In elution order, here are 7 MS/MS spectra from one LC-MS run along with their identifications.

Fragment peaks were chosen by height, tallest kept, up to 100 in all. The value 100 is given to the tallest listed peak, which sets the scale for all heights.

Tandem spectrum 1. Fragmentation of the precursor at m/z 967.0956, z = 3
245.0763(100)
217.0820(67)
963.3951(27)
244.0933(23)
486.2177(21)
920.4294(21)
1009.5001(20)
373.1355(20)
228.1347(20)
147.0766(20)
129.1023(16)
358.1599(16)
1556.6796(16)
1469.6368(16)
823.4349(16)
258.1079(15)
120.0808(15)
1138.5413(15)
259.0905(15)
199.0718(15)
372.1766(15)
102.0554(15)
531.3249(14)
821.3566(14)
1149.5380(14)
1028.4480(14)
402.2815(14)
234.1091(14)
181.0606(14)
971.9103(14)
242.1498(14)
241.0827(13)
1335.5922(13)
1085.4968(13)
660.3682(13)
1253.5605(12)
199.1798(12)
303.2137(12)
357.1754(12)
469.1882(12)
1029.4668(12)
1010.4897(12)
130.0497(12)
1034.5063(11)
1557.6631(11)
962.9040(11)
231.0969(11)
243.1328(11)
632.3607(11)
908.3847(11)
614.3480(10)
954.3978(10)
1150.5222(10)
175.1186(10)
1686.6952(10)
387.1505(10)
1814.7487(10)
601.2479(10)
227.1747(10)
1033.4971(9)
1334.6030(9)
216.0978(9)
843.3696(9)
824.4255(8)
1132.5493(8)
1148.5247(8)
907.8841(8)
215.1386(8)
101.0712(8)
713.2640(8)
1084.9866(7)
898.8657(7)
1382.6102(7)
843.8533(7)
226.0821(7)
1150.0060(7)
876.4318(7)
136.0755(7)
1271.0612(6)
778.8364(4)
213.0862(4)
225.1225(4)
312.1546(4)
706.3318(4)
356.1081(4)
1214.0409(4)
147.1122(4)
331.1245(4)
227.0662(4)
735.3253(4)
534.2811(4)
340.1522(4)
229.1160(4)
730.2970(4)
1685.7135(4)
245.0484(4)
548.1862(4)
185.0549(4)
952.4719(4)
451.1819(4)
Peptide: DELNEELIQEESSEDEGEYEEVRK picked at isotope +1
P(correct): 90%
Explained intensity: 69% | Precursor neutral mass: 2898.265 Da (M+1 peak) | Order not shown by the fragments: D1-E2
Marked peaks: 147.1122 y1; 303.2137 y2; 402.2815 y3; 531.3249 y4; 660.3682 y5; 823.4349 y6; 952.4719 y7; 1009.5001 y8; 1138.5413 y9; 1253.5605 y10; 1382.6102 y11; 1469.6368 y12; 735.3253 y12(2+); 1556.6796 y13; 778.8364 y13(2+); 1685.7135 y14; 1814.7487 y15; 907.8841 y15(2+); 971.9103 y16(2+); 1028.4480 y17(2+); 1084.9866 y18(2+); 1214.0409 y20(2+); 1271.0612 y21(2+); 245.0763 b2; 358.1599 b3; 601.2479 b5; 730.2970 b6; 843.3696 b7; 129.1023 y1-H2O; 898.8657 y15-H2O(2+); 962.9040 y16-H2O(2+); 963.3951 y16-NH3(2+); 227.0662 b2-H2O; 340.1522 b3-H2O; 713.2640 b6-NH3; 217.0820 a2; 199.1798 internal LI-CO; 215.1386 internal EL-CO; 216.0978 internal NE-CO; 225.1225 internal EL-H2O; 226.0821 internal NE-H2O; 227.1747 internal LI; 228.1347 internal LN; 229.1160 internal EV; 231.0969 internal EE-CO; 241.0827 internal EE-H2O; 242.1498 internal IQ; 243.1328 internal EL; 244.0933 internal NE; 258.1079 internal QE; 259.0905 internal EE; 357.1754 internal ELN; 372.1766 internal EEL; 373.1355 internal NEE; 387.1505 internal QEE; 486.2177 internal ELNE; 101.0712 imm Q; 102.0554 imm E; 136.0755 imm Y; 908.3847 y15(2+) isotope; 1085.4968 y18(2+) isotope

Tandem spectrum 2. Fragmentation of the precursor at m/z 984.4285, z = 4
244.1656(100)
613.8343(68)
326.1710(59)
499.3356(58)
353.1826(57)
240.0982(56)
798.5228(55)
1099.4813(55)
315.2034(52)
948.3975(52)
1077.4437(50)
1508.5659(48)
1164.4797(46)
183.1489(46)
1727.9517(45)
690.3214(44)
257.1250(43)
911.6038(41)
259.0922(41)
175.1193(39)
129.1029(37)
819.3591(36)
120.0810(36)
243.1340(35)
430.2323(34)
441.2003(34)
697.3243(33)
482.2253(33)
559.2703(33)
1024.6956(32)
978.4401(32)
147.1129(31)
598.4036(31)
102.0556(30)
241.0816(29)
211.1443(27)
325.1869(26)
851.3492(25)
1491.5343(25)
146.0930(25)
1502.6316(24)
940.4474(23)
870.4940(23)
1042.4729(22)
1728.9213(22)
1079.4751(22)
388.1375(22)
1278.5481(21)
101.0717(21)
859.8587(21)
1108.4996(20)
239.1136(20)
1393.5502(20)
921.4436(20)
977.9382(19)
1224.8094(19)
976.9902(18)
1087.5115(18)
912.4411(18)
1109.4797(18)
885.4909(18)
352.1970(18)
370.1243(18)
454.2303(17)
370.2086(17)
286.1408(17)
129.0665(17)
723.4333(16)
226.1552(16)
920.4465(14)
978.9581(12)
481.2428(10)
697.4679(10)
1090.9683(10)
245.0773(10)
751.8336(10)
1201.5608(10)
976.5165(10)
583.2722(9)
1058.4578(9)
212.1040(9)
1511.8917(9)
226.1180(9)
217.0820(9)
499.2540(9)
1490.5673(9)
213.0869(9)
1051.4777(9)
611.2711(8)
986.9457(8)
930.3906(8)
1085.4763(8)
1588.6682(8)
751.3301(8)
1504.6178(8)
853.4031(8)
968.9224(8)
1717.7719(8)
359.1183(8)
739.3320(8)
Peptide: QQLEEEEENFSRPQIDENPLDDNSEEEMEDAPK picked at isotope +1
P(correct): 90%
Explained intensity: 67% | Precursor neutral mass: 3933.685 Da (M+1 peak) | Order not shown by the fragments: E5-D16, P19-L20, D22-N23
Marked peaks: 147.1129 y1; 244.1656 y2; 315.2034 y3; 430.2323 y4; 559.2703 y5; 690.3214 y6; 819.3591 y7; 948.3975 y8; 1077.4437 y9; 1164.4797 y10; 1393.5502 y12; 1508.5659 y13; 859.8587 y15(2+); 257.1250 b2; 370.2086 b3; 499.2540 b4; 986.9457 b16(2+); 1051.4777 b17(2+); 1108.4996 b18(2+); 129.1029 y1-H2O; 226.1552 y2-H2O; 930.3906 y8-H2O; 1490.5673 y13-H2O; 1491.5343 y13-NH3; 851.3492 y15-NH3(2+); 239.1136 b2-H2O; 240.0982 b2-NH3; 352.1970 b3-H2O; 353.1826 b3-NH3; 481.2428 b4-H2O; 482.2253 b4-NH3; 611.2711 b5-NH3; 739.3320 b6-H2O; 1502.6316 b12-NH3; 751.3301 b12-H2O(2+); 751.8336 b12-NH3(2+); 920.4465 b15-H2O(2+); 977.9382 b16-H2O(2+); 978.4401 b16-NH3(2+); 1042.4729 b17-H2O(2+); 1099.4813 b18-H2O(2+); 101.0717 a1; 183.1489 internal PL-CO; 211.1443 internal PL; 212.1040 internal NP; 217.0820 internal SE; 226.1180 internal PQ; 241.0816 internal EE-H2O; 243.1340 internal LE; 245.0773 internal DE; 259.0922 internal EE; 325.1869 internal NPL; 326.1710 internal PLD; 359.1183 internal DEN; 370.1243 internal EEE-H2O; 388.1375 internal EEE; 441.2003 internal PLDD; 454.2303 internal PQID; 583.2722 internal PQIDE; 102.0556 imm E; 120.0810 imm F

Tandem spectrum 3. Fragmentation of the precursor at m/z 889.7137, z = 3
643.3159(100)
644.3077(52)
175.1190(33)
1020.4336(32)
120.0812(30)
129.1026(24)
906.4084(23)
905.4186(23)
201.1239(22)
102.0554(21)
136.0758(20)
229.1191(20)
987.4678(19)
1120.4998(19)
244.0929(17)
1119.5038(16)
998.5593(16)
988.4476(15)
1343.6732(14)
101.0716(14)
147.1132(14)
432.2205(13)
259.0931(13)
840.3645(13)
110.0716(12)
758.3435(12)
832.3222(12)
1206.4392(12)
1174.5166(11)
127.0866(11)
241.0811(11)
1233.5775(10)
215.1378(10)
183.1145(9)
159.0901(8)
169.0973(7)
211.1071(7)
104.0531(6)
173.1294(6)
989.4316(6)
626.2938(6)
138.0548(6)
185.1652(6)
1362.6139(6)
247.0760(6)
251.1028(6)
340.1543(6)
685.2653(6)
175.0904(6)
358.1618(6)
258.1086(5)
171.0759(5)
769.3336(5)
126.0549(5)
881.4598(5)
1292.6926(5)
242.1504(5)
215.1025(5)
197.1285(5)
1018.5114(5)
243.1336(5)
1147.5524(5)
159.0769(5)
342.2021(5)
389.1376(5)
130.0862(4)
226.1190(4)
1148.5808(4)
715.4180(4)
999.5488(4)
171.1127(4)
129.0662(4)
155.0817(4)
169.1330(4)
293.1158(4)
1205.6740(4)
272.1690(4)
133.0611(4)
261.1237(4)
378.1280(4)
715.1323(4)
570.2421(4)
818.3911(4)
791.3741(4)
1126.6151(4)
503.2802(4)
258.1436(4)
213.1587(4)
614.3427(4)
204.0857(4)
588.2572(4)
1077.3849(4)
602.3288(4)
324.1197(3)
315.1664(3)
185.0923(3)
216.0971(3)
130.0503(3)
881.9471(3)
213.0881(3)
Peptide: EVEETDEMDQ(deam)VELVDFDPNQER
P(correct): 90%
Next best: EVEETDEMDQVELVDFDPNQER picked at isotope +1 (5%)
Explained intensity: 42% | Precursor neutral mass: 2666.119 Da | Order not shown by the fragments: E1-V2, E4-T5, D6-E7, M8-L13, P18-N19, Q20-E21
Marked peaks (best match): 175.1190 y1; 432.2205 y3; 643.3159 y5; 758.3435 y6; 905.4186 y7; 1020.4336 y8; 1119.5038 y9; 229.1191 b2; 358.1618 b3; 588.2572 b5; 832.3222 b7; 626.2938 y5-NH3; 211.1071 b2-H2O; 340.1543 b3-H2O; 570.2421 b5-H2O; 685.2653 b6-H2O; 102.0554 a1; 201.1239 a2; 342.2021 internal VEL; 378.1280 internal DFD; 101.0716 imm Q; 104.0531 imm M; 120.0812 imm F; 1120.4998 y9 isotope

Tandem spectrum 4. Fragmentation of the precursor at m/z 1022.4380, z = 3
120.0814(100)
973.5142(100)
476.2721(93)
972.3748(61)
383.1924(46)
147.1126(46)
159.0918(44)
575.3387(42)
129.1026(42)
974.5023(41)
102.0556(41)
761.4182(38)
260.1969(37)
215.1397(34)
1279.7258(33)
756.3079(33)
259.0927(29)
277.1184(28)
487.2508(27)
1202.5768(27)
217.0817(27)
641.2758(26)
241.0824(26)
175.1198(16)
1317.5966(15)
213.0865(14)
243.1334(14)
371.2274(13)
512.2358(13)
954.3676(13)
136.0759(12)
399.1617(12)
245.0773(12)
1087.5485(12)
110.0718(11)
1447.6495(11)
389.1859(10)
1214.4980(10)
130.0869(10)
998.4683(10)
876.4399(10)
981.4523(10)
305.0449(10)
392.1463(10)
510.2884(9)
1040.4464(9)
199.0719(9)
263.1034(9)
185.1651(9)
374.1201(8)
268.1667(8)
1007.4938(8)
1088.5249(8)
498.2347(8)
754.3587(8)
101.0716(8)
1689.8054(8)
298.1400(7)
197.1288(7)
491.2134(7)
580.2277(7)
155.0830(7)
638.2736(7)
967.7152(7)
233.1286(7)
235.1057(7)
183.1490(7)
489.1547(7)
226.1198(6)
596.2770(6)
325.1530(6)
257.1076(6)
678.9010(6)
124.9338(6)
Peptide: LEPGLDEEDTDFEEEDDNPDWVSELK
P(correct): 99%
Explained intensity: 71% | Precursor neutral mass: 3064.292 Da | Order not shown by the fragments: L1-E2, P3-L5, D6-E7, E8-D11, F12-E15, S23-E24
Marked peaks: 147.1126 y1; 260.1969 y2; 476.2721 y4; 575.3387 y5; 761.4182 y6; 876.4399 y7; 973.5142 y8; 487.2508 y8(2+); 1087.5485 y9; 1202.5768 y10; 1317.5966 y11; 243.1334 b2; 510.2884 b5; 754.3587 b7; 1214.4980 b11; 129.1026 y1-H2O; 130.0869 y1-NH3; 371.2274 y3-H2O; 215.1397 a2; 155.0830 internal PG; 199.0719 internal DT-H2O; 213.0865 internal PD; 217.0817 internal DT; 235.1057 internal DF-CO; 241.0824 internal EE-H2O; 245.0773 internal DE; 259.0927 internal EE; 263.1034 internal DF; 268.1667 internal PGL; 277.1184 internal FE; 374.1201 internal DEE; 383.1924 internal PGLD; 392.1463 internal DFE; 498.2347 internal PDWV; 512.2358 internal PGLDE; 641.2758 internal PGLDEE; 102.0556 imm E; 120.0814 imm F; 159.0918 imm W

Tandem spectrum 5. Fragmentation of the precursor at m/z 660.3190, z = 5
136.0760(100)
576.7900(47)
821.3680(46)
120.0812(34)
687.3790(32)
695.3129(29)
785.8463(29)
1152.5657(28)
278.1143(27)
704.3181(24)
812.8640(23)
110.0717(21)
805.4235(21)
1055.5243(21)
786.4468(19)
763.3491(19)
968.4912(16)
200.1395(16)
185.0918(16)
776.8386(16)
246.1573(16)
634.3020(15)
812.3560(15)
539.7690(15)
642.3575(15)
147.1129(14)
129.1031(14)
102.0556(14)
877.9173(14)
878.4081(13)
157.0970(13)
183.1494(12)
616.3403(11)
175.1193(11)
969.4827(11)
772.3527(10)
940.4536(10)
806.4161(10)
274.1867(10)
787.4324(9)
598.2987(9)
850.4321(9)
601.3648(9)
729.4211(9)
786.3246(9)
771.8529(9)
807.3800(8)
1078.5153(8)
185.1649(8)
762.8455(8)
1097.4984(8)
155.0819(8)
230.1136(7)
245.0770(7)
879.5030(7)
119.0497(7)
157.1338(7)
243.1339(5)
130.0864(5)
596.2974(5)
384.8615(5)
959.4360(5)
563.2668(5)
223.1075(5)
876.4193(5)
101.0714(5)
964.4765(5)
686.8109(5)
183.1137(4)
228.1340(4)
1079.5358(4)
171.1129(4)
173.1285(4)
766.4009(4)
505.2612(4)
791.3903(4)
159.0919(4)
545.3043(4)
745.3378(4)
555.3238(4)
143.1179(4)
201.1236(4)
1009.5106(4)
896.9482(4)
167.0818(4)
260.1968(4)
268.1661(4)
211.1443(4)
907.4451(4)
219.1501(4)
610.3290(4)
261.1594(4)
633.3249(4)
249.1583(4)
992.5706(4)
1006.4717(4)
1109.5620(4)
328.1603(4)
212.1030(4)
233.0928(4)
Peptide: ENGFHGLLAHDSEYALYNIPSYYSSHALK picked at isotope +1
P(correct): 85%
Explained intensity: 59% | Precursor neutral mass: 3296.559 Da (M+1 peak) | Order not shown by the fragments: E1-E13, S25-A27
Marked peaks: 147.1129 y1; 260.1968 y2; 555.3238 y5; 642.3575 y6; 805.4235 y7; 968.4912 y8; 1055.5243 y9; 1152.5657 y10; 576.7900 y10(2+); 384.8615 y10(3+); 633.3249 y11(2+); 704.3181 b13(2+); 785.8463 b14(2+); 821.3680 b15(2+); 877.9173 b16(2+); 959.4360 b17(2+); 129.1031 y1-H2O; 130.0864 y1-NH3; 850.4321 b8-H2O; 695.3129 b13-H2O(2+); 776.8386 b14-H2O(2+); 812.3560 b15-H2O(2+); 812.8640 b15-NH3(2+); 102.0556 a1; 143.1179 internal GL-CO; 157.0970 internal PS-CO; 167.0818 internal PS-H2O; 171.1129 internal GL; 183.1494 internal IP-CO; 185.0918 internal PS; 200.1395 internal NI-CO; 211.1443 internal IP; 228.1340 internal NI; 278.1143 internal YN; 110.0717 imm H; 120.0812 imm F; 136.0760 imm Y

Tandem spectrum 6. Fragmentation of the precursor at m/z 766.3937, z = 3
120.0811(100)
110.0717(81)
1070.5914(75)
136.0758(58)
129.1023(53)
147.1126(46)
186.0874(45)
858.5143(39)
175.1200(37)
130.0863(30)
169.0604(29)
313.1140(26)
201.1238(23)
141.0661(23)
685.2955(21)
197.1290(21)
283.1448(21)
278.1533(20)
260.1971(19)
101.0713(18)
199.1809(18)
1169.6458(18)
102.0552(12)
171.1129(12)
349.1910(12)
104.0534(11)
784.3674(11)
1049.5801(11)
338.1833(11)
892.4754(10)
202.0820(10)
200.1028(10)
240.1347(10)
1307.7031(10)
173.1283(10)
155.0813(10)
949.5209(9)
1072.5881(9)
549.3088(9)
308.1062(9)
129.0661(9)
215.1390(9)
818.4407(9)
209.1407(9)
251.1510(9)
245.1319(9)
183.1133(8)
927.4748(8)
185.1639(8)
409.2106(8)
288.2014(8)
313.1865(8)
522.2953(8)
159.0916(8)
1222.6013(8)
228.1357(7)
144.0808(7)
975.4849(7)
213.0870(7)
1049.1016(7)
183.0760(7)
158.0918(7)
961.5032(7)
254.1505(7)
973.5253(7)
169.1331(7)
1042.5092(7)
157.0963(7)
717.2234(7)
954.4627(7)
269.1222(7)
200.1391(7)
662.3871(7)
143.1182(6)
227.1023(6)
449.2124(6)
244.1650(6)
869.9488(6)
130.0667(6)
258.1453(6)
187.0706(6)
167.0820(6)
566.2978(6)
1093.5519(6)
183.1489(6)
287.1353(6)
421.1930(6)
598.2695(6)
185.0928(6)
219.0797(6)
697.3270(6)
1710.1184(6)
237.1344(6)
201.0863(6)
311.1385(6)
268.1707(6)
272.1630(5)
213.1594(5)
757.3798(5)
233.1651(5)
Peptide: ANSGLSMESIHVPDPVISIAMK picked at isotope +1
P(correct): 90%
Explained intensity: 42% | Precursor neutral mass: 2296.159 Da (M+1 peak) | Order not shown by the fragments: A1-N2, S3-L5, S6-M7, E8-H11, P15-V16, S18-I19
Marked peaks: 147.1126 y1; 278.1533 y2; 349.1910 y3; 549.3088 y5; 662.3871 y6; 858.5143 y8; 973.5253 y9; 1070.5914 y10; 1169.6458 y11; 818.4407 y15(2+); 927.4748 y17(2+); 186.0874 b2; 129.1023 y1-H2O; 130.0863 y1-NH3; 169.0604 b2-NH3; 313.1140 b4-NH3; 158.0918 a2; 240.1347 internal SGL-H2O; 258.1453 internal SGL; 338.1833 internal SIH; 409.2106 internal VPDP; 449.2124 internal HVPD; 522.2953 internal PDPVI; 102.0552 imm E; 104.0534 imm M; 110.0717 imm H

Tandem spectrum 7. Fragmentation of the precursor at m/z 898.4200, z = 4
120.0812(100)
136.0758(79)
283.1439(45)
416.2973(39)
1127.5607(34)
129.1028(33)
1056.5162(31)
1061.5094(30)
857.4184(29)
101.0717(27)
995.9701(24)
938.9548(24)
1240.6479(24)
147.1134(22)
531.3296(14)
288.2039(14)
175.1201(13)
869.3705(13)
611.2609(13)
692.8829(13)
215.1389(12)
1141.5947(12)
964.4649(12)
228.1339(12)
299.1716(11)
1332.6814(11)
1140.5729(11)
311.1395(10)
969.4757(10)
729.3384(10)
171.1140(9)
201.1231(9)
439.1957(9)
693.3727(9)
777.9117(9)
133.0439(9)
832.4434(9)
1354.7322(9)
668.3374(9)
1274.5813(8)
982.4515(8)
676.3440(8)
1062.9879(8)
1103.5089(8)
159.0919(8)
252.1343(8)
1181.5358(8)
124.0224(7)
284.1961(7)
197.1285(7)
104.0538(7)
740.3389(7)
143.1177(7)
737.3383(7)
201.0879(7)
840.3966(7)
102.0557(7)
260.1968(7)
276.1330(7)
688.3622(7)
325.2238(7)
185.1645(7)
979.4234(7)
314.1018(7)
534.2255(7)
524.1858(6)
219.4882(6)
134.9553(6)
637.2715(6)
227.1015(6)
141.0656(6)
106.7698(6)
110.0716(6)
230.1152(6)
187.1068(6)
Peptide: FYQTAEELN(deam)ASTLMNYC(cam)AEIIASHWDDLRK
P(correct): 90%
Next best: FYQTAEELNASTLMNYC(cam)AEIIASHWDDLRK picked at isotope +1 (5%)
Explained intensity: 65% | Precursor neutral mass: 3589.651 Da | Order not shown by the fragments: F1-Y2, T4-E6, N9-L13, C17-I20, W25-D26, L28-R29
Marked peaks (best match): 147.1134 y1; 416.2973 y3; 531.3296 y4; 832.4434 y6; 969.4757 y7; 1056.5162 y8; 1127.5607 y9; 1240.6479 y10; 857.4184 y14(2+); 938.9548 y15(2+); 995.9701 y16(2+); 1061.5094 y17(2+); 311.1395 b2; 439.1957 b3; 740.3389 b6; 869.3705 b7; 982.4515 b8; 129.1028 y1-H2O; 283.1439 a2; 197.1285 internal TL-H2O; 201.0879 internal AE; 215.1389 internal TL; 230.1152 internal QT; 101.0717 imm Q; 102.0557 imm E; 104.0538 imm M; 110.0716 imm H; 120.0812 imm F; 133.0439 imm C(cam); 136.0758 imm Y; 159.0919 imm W

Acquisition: Source species: Homo sapiens. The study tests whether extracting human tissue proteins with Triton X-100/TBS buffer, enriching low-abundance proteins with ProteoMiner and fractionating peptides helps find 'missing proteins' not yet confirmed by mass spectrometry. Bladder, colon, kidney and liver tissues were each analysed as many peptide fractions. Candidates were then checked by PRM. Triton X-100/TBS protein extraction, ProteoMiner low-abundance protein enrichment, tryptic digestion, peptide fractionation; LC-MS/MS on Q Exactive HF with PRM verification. Recorded for this sample: material: kidney tissue; method: LC-MS/MS, Q Exactive HF. enzyme=trypsin. Peptides were fragmented with HCD.